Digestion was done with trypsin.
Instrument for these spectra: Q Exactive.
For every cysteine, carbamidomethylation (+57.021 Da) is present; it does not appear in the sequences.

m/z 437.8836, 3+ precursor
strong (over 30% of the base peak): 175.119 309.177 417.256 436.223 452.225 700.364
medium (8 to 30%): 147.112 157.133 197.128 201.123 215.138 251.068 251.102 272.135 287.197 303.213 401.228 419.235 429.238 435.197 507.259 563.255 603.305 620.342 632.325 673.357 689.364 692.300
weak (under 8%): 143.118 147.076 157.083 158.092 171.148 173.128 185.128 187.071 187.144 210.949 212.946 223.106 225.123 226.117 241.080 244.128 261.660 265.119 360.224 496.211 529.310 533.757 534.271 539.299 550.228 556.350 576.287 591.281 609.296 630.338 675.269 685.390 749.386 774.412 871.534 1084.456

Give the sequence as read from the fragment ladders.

The precursor's neutral mass is 1310.629 Da, given m/z 437.8836 and charge 3+.

The y-ion series, read from the C-terminus, with a start of 19.018 (water plus a proton):
y1 147.112: +128.094 = K
y3 360.224: +213.112 = a gap that could be G + R, or N + V
y4 507.259: +147.035 = M(+15.99)
y5 620.342: +113.083 = L/I
y6 749.386: +129.044 = E
Beyond the last y ion, up to the whole peptide (MH+): 562.25 = residues left unassigned

Start at 1.007 (a proton) and follow the b series from the N-terminus:
b2 272.135: +271.128 = a gap that could be D + R
b3 435.197: +163.062 = Y
b4 563.255: +128.058 = Q
b5 692.300: +129.045 = E

What the steps support is <271.128>YQELM[+15.9949]<213.112>K; they leave the rest open. Each L may be isoleucine.

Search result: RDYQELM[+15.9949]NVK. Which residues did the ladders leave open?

RD weighs 271.128, for the gap of 271.128.
NV weighs 213.111, for the gap of 213.112.
Calculated mass 1310.629 Da; observed 1310.629 Da.

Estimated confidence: confident, 99%
Peak assignments:
  147.112 y1
  272.135 b2
  360.224 y3
  435.197 b3
  507.259 y4
  563.255 b4
  620.342 y5
  675.269 b5-NH3
  685.390 y6-CH4SO
  692.300 b5
  749.386 y6